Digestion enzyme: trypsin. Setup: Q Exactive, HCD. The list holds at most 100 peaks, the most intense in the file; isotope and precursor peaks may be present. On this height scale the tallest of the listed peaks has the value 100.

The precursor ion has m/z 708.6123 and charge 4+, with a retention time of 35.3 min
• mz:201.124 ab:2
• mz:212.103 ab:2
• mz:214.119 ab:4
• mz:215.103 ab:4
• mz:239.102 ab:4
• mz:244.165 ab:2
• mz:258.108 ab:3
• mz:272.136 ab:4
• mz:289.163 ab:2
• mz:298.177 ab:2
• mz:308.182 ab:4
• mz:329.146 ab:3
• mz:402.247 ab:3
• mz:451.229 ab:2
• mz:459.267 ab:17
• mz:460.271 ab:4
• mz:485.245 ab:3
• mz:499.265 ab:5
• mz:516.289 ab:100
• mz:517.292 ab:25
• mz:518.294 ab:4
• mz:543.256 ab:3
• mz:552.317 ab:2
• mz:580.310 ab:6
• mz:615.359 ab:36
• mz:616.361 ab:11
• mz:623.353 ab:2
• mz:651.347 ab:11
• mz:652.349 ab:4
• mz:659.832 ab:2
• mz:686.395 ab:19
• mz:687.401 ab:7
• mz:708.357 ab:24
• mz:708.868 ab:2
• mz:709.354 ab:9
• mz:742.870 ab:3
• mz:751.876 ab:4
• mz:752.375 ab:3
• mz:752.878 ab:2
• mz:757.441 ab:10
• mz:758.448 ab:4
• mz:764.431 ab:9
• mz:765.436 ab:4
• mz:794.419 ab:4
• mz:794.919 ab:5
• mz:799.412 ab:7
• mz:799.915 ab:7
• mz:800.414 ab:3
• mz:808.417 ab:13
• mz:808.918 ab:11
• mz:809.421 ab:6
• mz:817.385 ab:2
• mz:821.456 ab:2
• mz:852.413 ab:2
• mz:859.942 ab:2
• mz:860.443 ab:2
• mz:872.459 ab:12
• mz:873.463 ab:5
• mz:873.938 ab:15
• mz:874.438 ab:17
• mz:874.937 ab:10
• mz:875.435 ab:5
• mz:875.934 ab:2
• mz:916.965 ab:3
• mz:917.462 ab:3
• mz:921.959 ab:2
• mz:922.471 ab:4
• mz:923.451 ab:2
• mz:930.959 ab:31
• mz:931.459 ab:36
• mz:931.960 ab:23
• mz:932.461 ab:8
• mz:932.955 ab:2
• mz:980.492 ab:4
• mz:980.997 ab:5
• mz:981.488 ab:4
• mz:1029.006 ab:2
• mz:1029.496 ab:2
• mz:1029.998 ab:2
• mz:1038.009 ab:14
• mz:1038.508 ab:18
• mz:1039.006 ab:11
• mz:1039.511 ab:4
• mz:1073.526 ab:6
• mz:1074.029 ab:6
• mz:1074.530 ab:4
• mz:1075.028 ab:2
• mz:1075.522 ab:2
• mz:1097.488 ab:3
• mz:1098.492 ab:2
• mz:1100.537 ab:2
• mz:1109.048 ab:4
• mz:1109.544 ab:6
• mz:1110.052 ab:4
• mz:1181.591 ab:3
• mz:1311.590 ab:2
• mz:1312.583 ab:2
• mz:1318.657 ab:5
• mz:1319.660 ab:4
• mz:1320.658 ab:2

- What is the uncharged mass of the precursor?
  M = (m/z − 1.00728) × 4 = 2830.420 Da.

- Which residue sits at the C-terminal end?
  Arginine, i.e. R.

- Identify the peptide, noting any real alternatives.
  1. LSLEHAIGTVC(+57.02)HPSLMNVDAAVGGLNR - confident, 99%

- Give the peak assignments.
  201.124: b2, 214.119: int NV, 215.103: int VD, 258.108: int DAA, 272.136: y2-17, 289.163: y2, 298.177: int PSL, 308.182: y6^2+, 329.146: int NVD, 402.247: y3, 451.229: int LEHA, 459.267: y4, 460.271: y4 M+1, 499.265: y5-17, 516.289: y5, 517.292: y5 M+1, 518.294: y5 M+2, 543.256: int PSLMN, 552.317: a5, 580.310: b5, 615.359: y6, 616.361: y6 M+1, 623.353: a6, 651.347: b6, 652.349: b6 M+1, 659.832: b12^2+, 686.395: y7, 687.401: y7 M+1, 742.870: b14-18^2+, 751.876: b14^2+, 752.375: b14^2+ M+1, 752.878: b14^2+ M+2, 764.431: b7, 765.436: b7 M+1, 799.412: b15-18^2+, 799.915: b15-18^2+ M+1, 800.414: b15-18^2+ M+2, 808.417: b15^2+, 808.918: b15^2+ M+1, 809.421: b15^2+ M+2, 821.456: b8, 872.459: y9, 873.463: y9 M+1, 873.938: b16^2+, 874.438: b16^2+ M+1, 874.937: b16^2+ M+2, 875.435: b16^2+ M+3, 921.959: b17-18^2+, 930.959: b17^2+, 931.459: b17^2+ M+1, 931.960: b17^2+ M+2, 932.461: b17^2+ M+3, 980.492: b18^2+, 980.997: b18^2+ M+1, 1029.006: b19-18^2+, 1038.009: b19^2+, 1038.508: b19^2+ M+1, 1039.006: b19^2+ M+2, 1039.511: b19^2+ M+3, 1073.526: b20^2+, 1074.029: b20^2+ M+1, 1074.530: b20^2+ M+2, 1075.028: b20^2+ M+3, 1100.537: b21-17^2+, 1109.048: b21^2+, 1109.544: b21^2+ M+1, 1110.052: b21^2+ M+2, 1181.591: b11, 1318.657: b12, 1319.660: b12 M+1, 1320.658: b12 M+2

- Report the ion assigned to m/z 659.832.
  m/z: 659.832 | Ion: b12^2+ | Description: the first 12 residues (LSLEHAIGTVCH), charge 2+

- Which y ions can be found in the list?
  y2, y3, y4, y5, y6, y7 and y9.

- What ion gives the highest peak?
  The peak at m/z 516.289 is the ion y5, which here means the last 5 residues (GGLNR), charge 1+.

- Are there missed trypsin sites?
  No, none.